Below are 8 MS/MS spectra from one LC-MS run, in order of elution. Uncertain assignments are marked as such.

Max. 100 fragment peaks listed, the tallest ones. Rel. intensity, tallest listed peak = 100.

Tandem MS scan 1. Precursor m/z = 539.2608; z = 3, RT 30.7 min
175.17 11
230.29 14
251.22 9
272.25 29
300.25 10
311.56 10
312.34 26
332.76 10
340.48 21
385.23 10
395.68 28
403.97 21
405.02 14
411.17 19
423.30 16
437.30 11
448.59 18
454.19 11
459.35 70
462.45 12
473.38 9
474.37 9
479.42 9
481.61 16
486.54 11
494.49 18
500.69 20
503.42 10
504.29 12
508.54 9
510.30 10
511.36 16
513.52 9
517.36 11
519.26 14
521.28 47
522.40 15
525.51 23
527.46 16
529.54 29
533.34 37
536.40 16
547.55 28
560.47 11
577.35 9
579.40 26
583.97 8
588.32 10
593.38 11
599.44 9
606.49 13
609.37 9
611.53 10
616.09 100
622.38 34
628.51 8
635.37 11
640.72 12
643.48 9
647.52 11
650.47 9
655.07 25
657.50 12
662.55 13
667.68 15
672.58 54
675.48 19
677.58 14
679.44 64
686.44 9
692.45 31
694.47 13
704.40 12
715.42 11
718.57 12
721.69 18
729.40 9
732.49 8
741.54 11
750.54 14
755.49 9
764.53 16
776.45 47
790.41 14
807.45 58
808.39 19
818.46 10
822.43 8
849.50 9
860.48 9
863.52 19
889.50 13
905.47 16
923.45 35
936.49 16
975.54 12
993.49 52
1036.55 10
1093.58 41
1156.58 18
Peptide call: DGVLHGIDEGYFHR as its M+1 isotope (confident, 99%)
Peak identities: 616.09 [y10^2]; 459.35 [y3]; 679.44 [y5]; 807.45 [b8]; 672.58 [y11^2]; 993.49 [b10]; 1093.58 [y9]; 533.34 [p-18^3]; 923.45 [y7]; 622.38 [y4]; 692.45 [b7]; 272.25 [b3]; 547.55 [y9^2]; 312.34 [y2]; 579.40 [b6]; 1156.58 [b11]; 936.49 [b9]; 750.54 [y13^2]; 790.41 [y6-18]; 462.45 [y7^2]; 504.29 [b5-18]; 975.54 [b10-18]; 175.17 [y1]; 385.23 [b4]; 1036.55 [y8]

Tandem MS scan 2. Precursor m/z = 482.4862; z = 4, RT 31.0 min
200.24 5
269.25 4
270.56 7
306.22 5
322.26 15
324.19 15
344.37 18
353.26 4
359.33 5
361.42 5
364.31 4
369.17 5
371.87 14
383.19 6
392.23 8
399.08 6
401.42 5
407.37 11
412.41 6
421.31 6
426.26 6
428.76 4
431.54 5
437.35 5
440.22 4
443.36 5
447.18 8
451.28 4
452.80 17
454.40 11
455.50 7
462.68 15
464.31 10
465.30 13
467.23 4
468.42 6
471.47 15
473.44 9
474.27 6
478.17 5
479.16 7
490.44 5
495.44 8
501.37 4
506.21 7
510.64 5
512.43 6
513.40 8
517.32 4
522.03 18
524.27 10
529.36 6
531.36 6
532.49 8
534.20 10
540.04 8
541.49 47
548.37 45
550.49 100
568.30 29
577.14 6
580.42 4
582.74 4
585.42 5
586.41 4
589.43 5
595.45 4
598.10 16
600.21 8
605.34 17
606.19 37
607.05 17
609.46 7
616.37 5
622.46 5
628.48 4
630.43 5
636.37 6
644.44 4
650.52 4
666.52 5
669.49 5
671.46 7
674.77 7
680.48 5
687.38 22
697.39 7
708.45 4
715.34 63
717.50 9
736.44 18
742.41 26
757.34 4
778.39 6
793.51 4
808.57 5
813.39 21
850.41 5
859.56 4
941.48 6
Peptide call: ADHPFFLGTQAH(cam)PEFR (leaning, 70%)
Peak identities: 550.49 [y9^2]; 715.34 [b6]; 541.49 [y9-18^2]; 548.37 [y4]; 568.30 [b5]; 742.41 [y5]; 687.38 [a6]; 813.39 [y6]; 522.03 [y8^2]; 471.47 [y7^2]; 322.26 [y2]; 324.19 [b3]; 371.87 [y5^2]; 407.37 [y6^2]; 697.39 [b6-18]; 941.48 [y7]; 421.31 [b4]; 451.28 [y3]

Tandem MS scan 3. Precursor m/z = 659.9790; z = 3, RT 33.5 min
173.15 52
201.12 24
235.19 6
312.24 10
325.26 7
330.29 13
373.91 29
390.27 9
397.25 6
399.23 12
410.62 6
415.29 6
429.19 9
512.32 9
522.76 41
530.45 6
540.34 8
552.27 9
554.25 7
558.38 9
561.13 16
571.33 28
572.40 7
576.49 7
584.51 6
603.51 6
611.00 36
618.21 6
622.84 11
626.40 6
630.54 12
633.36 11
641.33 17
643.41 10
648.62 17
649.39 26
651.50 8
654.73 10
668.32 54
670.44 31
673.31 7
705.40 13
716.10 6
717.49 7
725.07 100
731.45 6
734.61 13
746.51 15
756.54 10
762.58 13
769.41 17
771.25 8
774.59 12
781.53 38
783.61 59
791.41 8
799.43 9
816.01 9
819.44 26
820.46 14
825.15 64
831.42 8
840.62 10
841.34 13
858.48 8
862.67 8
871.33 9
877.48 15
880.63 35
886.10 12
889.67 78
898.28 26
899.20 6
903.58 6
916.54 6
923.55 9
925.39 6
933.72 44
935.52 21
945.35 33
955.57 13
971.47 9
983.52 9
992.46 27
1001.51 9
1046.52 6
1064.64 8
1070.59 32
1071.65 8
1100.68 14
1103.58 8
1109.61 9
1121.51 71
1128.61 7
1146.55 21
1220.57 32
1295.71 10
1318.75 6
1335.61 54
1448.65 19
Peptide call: SLESILDVED(cam)DEADKSR (doubtful, 35%) / SLESILDVE(cam)DDEADKSR (doubtful, 20%) / SLESILDVEDD(cam)EADKSR (doubtful, 5%) / SLESILDVEDDEAD(cam)KSR (doubtful, 5%)
The peaks do not settle the modification site.
Peak identities, assuming the first: 725.07 [y12^2]; 889.67 [y15^2]; 1121.51 [y9]; 825.15 [y14^2]; 668.32 [y11^2]; 1335.61 [y11]; 173.15 [a2]; 781.53 [y13^2]; 611.00 [y10^2]; 880.63 [y15-18^2]; 1220.57 [y10]; 992.46 [y8]; 201.12 [b2]; 1448.65 [y12]; 561.13 [y9^2]; 820.46 [y7]; 705.40 [y6]; 330.29 [b3]; 399.23 [b4-18]; 312.24 [b3-18]; 643.41 [b6]; 558.38 [y5-18]; 552.27 [y9-18^2]; 512.32 [b5-18]; 390.27 [y3]; 816.01 [y14-18^2]; 429.19 [b8^2]; 576.49 [y5]; 530.45 [b5]

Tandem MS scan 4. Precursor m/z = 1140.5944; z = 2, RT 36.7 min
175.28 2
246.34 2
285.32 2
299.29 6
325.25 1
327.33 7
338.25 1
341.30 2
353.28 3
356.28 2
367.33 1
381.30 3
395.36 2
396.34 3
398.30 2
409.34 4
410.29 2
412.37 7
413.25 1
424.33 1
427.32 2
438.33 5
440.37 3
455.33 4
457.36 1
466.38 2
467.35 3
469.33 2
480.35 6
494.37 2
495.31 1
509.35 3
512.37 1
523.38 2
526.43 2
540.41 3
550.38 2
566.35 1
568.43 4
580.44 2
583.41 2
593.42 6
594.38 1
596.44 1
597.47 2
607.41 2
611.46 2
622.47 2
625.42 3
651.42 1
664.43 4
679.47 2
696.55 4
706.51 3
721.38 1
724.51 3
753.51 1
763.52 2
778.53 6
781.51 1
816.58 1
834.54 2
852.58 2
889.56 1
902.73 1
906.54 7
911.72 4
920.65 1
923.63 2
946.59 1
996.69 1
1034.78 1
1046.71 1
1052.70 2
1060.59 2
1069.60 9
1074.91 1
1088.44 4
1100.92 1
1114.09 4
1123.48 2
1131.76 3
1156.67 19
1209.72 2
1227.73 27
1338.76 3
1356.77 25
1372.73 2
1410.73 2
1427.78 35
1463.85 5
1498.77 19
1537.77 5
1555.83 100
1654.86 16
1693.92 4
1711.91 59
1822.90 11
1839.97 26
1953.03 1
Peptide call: LGVGIQGVGAAEASYQNALAYAR as its M+1 isotope (confident, 99%)
Peak identities: 1555.83 [y15]; 1711.91 [y17]; 1427.78 [y13]; 1227.73 [y11]; 1839.97 [y18]; 1356.77 [y12]; 1498.77 [y14]; 1156.67 [y10]; 1654.86 [y16]; 1822.90 [y18-17]; 1069.60 [y9]; 412.37 [a5]; 327.33 [b4]; 480.35 [y4]; 593.42 [y5]; 299.29 [a4]; 778.53 [y7]; 1537.77 [y15-18]; 409.34 [y3]; 911.72 [y18-18^2]; 696.55 [a8]; 568.43 [b6]; 664.43 [y6]; 1693.92 [y17-18]; 625.42 [b7]; 724.51 [b8]; 706.51 [b8-18]; 1338.76 [y12-18]; 440.37 [b5]; 540.41 [a6]; 597.47 [a7]; 607.41 [b7-18]; 852.58 [b10]; 1052.70 [b12]; 550.38 [b6-18]; 1209.72 [y11-18]; 923.63 [b11]; 594.38 [y5 M+1]

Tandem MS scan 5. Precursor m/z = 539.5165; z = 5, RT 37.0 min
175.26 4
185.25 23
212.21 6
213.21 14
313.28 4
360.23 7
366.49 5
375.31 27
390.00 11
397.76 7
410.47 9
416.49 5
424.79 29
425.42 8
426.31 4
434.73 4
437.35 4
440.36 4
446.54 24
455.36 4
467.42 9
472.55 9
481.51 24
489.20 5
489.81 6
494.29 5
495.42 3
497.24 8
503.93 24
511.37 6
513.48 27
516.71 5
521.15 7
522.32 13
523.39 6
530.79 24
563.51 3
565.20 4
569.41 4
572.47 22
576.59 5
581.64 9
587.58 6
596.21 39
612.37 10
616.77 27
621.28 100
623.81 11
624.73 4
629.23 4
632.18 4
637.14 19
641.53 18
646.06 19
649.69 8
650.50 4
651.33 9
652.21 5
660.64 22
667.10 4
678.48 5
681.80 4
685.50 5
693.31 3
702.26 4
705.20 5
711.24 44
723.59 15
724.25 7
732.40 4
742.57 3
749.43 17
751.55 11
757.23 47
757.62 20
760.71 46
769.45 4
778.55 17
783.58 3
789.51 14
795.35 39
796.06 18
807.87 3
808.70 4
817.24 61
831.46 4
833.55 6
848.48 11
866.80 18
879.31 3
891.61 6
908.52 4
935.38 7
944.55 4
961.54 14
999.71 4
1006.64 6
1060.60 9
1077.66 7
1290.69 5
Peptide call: VLPNTGLEHVIVTEIADLHKPLKR as its M+1 isotope (confident, 99%)
Peak identities: 817.24 [y14^2]; 757.23 [y20^3]; 760.71 [y13^2]; 711.24 [y12^2]; 596.21 [y10^2]; 795.35 [y21^3]; 513.48 [y4]; 481.51 [b9^2]; 503.93 [y8^2]; 530.79 [b10^2]; 446.54 [y7^2]; 185.25 [a2]; 660.64 [y11^2]; 637.14 [b12^2]; 866.80 [y15^2]; 641.53 [y5]; 778.55 [y6]; 723.59 [y19^3]; 961.54 [b9]; 213.21 [b2]; 390.00 [y6^2]; 623.81 [y16^3]; 1060.60 [b10]; 497.24 [a5]; 1077.66 [y9]; 1006.64 [y8]; 891.61 [y7]; 416.49 [y3]; 999.71 [y17^2]; 944.55 [b9-17]; 175.26 [y1]

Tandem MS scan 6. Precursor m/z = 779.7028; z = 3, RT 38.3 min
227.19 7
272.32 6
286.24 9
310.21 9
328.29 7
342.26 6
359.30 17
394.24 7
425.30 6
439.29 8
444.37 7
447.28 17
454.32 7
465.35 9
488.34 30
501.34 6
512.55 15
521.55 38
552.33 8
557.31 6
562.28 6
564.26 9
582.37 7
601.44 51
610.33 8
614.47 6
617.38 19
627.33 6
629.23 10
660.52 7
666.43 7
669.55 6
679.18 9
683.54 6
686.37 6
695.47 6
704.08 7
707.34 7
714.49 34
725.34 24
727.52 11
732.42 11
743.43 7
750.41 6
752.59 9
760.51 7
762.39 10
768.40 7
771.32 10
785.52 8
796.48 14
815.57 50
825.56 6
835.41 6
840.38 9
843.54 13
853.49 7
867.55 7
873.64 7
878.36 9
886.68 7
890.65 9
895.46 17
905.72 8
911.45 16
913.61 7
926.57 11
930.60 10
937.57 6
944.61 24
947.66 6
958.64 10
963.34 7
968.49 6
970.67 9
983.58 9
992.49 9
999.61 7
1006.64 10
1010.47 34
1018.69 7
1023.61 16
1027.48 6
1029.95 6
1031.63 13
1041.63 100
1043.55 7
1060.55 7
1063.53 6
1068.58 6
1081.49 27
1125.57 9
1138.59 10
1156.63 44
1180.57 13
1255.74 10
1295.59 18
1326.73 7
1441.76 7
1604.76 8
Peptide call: GLDPAYDYDAVDPETLLESPR as its M+1 isotope (confident, 99%)
Peak identities: 1041.63 [y9]; 601.44 [y5]; 815.57 [y7]; 1156.63 [y10]; 521.55 [y9^2]; 1010.47 [b9]; 714.49 [y6]; 488.34 [y4]; 1081.49 [b10]; 944.61 [y8]; 617.38 [b6]; 1295.59 [b12]; 895.46 [b8]; 359.30 [y3]; 1023.61 [y9-18]; 1180.57 [b11]; 926.57 [y8-18]; 732.42 [b7]; 1255.74 [y11]; 992.49 [b9-18]; 286.24 [b3]; 752.59 [b14-18^2]; 454.32 [b5]; 1326.73 [y12]; 1441.76 [y13]; 968.49 [y17-18^2]; 1063.53 [b10-18]; 342.26 [y3-17]; 272.32 [y2]

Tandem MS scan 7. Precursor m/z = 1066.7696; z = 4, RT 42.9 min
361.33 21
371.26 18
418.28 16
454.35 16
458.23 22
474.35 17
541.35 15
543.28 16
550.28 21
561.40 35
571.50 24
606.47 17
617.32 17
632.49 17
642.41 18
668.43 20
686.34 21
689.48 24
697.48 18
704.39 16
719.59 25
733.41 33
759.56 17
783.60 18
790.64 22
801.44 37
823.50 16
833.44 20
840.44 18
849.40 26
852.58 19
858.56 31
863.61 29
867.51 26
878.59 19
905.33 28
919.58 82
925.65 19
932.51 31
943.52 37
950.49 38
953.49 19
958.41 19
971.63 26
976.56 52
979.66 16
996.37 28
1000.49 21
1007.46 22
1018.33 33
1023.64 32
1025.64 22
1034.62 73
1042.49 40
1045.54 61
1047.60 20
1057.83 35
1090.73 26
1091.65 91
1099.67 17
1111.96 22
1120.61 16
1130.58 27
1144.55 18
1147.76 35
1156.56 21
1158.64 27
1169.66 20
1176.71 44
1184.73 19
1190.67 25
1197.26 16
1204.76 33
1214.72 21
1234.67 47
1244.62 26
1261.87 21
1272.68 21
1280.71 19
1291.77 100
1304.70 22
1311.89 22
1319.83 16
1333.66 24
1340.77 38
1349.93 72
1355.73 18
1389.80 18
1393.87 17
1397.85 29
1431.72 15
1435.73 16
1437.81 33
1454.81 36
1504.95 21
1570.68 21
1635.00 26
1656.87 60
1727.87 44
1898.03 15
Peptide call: VTEQIYDTLINFEPGESTLTDGLASDYSLDGE(cam)TASLTLK (doubtful, 35%) / VTEQIYDTLINFEPGESTLTDGLASD(cam)YSLDGETASLTLK (doubtful, 25%) / VTEQIYDTLINFEPGESTLTDGLASDYSLD(cam)GETASLTLK (doubtful, 10%)
The peaks do not settle the modification site.
Peak identities, assuming the first: 1291.77 [y12]; 1091.65 [y10]; 919.58 [y8]; 1349.93 [y26^2]; 1045.54 [b9-18]; 1656.87 [y15]; 976.56 [y9]; 1176.71 [b10]; 1727.87 [y16]; 950.49 [b8]; 1454.81 [y13]; 561.40 [y5]; 1057.83 [y20^2]; 1437.81 [b12]; 733.41 [y7]; 1204.76 [y11]; 932.51 [b8-18]; 1158.64 [b10-18]; 849.40 [b7]; 571.50 [b5]; 1304.70 [b24^2]; 458.23 [b4]; 1272.68 [y24^2 or b11-18]; 361.33 [y3]; 632.49 [y6]; 474.35 [y4]; 1898.03 [y18]

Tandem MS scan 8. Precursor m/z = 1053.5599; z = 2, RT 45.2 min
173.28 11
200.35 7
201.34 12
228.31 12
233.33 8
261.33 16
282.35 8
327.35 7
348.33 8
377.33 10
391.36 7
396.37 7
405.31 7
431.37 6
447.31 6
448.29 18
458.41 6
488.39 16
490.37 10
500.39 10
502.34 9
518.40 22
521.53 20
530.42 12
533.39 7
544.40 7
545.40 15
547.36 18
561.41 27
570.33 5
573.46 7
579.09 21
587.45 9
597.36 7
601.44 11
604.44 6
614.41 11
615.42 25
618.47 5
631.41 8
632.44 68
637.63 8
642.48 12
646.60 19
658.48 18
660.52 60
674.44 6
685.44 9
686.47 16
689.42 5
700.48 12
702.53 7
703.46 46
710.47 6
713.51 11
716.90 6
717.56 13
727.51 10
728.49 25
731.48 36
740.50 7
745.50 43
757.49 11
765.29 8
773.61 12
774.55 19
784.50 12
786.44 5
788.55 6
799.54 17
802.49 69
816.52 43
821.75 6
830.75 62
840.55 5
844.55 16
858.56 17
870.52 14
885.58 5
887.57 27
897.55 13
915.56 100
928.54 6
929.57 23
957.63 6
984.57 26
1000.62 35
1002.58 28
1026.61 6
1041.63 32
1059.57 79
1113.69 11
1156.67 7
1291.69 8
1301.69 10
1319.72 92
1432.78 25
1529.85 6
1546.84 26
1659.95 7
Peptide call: VN(deam)GFQIAAISGPYLNLVSLE (fairly confident, 90%)
Peak identities: 915.56 [b9]; 1319.72 [b13]; 1059.57 [b11]; 802.49 [b8]; 632.44 [a6]; 660.52 [b6]; 703.46 [a7]; 731.48 [b7]; 1041.63 [b11-18]; 1002.58 [b10]; 887.57 [a9]; 1546.84 [b15]; 984.57 [b10-18]; 1432.78 [b14]; 774.55 [a8]; 547.36 [b5]; 261.33 [y2]; 897.55 [b9-18]; 784.50 [b8-18]; 642.48 [b6-18]; 713.51 [b7-18]; 1301.69 [b13-18]; 1291.69 [a13]; 348.33 [y3]; 1659.95 [b16]; 391.36 [a4]; 1156.67 [b12]; 674.44 [y6]; 447.31 [y4]; 1529.85 [b15-17]

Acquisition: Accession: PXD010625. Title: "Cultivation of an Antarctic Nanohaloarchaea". Sample conditions: run type: fraction series; organism: Candidatus Nanohaloarchaeum antarcticus with Halorubrum lacusprofundi (enrichment co-culture); material: cells (whole cell protein extract); extract: SDS-PAGE gel slice, in-gel trypsin digest; fraction: gel slice 52-95 kDa. Cleaved with trypsin. Measurements were performed with Orbitrap Fusion Lumos as the instrument. The fragment scans are low resolution (about ±0.5 m/z).